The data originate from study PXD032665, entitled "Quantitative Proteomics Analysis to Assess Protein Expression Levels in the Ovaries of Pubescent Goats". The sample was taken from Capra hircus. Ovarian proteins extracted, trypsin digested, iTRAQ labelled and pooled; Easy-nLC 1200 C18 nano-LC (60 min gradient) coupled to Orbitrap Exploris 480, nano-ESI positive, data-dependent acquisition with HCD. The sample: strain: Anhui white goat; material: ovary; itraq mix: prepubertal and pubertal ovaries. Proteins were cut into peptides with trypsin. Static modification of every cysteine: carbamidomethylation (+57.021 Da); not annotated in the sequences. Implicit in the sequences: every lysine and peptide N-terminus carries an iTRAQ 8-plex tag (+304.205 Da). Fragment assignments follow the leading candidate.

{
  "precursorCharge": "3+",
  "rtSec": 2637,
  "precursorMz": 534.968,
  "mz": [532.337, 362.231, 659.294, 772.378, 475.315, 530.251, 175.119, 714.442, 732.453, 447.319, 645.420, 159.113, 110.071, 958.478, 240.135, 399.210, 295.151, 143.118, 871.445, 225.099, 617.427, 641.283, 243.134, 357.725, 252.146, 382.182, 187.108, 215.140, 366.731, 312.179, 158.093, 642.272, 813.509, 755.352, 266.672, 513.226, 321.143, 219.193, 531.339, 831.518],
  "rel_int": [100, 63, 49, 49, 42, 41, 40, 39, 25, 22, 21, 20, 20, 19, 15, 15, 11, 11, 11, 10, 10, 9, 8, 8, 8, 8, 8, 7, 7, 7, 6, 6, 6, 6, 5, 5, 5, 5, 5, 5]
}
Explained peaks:
| m/z | ion |
|---|---|
| 175.119 | y1 |
| 312.179 | y2 |
| 399.210 | y3 |
| 530.251 | y4 |
| 659.294 | y5 |
| 772.378 | y6 |
| 871.445 | y7 |
| 958.478 | y8 |
| 362.231 | b1 |
| 475.315 | b2 |
| 532.337 | b3 |
| 645.420 | b4 |
| 732.453 | b5 |
| 831.518 | b6 |
| 158.093 | y1-NH3 |
| 295.151 | y2-NH3 |
| 382.182 | y3-NH3 |
| 513.226 | y4-NH3 |
| 641.283 | y5-H2O |
| 642.272 | y5-NH3 |
| 321.143 | y5-H2O++ |
| 755.352 | y6-NH3 |
| 714.442 | b5-H2O |
| 813.509 | b6-H2O |
| 447.319 | a2 |
| 617.427 | a4 |
| 159.113 | int. SV-CO |
| 187.108 | int. SV |
| 215.140 | int. LE-CO |
| 225.099 | int. SH |
| 243.134 | int. LE |
| 110.071 | imm. H |
Ranked matches: {"GIGISVLEMSHR": "firm"}
Modifications: only the fixed ones | Monoisotopic mass: 1601.8866 Da | Explained intensity: 92% | Neutral mass: 1601.882 Da